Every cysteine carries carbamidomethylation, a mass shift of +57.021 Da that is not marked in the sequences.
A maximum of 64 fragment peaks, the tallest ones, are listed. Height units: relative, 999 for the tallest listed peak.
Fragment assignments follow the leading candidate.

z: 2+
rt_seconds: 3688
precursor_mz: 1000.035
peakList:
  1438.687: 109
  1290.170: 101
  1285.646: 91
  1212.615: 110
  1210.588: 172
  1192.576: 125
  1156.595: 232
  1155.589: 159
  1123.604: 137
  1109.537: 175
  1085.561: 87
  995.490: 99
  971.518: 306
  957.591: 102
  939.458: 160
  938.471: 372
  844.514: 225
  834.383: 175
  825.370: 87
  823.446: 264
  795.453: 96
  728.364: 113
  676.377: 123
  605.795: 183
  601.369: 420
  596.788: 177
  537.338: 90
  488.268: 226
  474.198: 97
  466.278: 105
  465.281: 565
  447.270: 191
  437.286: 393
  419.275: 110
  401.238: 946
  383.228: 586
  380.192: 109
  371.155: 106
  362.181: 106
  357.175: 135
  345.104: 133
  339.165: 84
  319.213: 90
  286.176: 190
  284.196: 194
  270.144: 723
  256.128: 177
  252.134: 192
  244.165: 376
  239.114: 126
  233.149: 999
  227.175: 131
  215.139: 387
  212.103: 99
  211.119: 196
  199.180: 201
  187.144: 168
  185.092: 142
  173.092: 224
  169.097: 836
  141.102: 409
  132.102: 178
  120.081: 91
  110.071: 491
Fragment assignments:
immonium F: 120.081
y(2): 244.165
b(3): 284.196
b(6)-CH4SO: 537.338
y(5): 601.369
y(9): 971.518
y(10): 1085.561
y(11): 1156.595
y(12): 1285.646
Hits:
1. IGLLGM[Oxidation]LEANPGTDPFLPK 90%
Mods: oxidation on M6 | Molecular formula: C91H147N21O27S | Bonds covered: 7 of 18 | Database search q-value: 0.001 | Observed mass: 1998.055 Da

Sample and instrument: Enzymatic digestion was performed using trypsin. For these measurements the instrument was Q Exactive and fragmentation was done by HCD.